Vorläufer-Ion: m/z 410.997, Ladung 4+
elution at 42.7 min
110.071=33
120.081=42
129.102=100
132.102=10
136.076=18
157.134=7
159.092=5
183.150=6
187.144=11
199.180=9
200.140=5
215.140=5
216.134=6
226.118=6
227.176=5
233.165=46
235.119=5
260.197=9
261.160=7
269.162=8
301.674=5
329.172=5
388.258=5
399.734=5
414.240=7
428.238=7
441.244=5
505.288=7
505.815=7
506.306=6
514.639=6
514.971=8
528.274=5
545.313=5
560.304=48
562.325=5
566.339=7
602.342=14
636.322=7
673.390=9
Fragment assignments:
m/z 428.238: b8^2
m/z 505.815: y9-18^2
m/z 506.306: y9-17^2
Proposed peptide: RGAKAEEILEKGLKV
Confidence: toss-up
Precursor neutral mass: 1639.959 Da

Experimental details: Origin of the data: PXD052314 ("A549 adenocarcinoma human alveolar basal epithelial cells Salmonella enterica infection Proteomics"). The study's record names Escherichia coli and Homo sapiens. Sample details: strain: A549; material: cells. Data were acquired on peptides that had not been treated with a protease. The measurements used Orbitrap Exploris 480 as the mass spectrometer and HCD for fragmentation.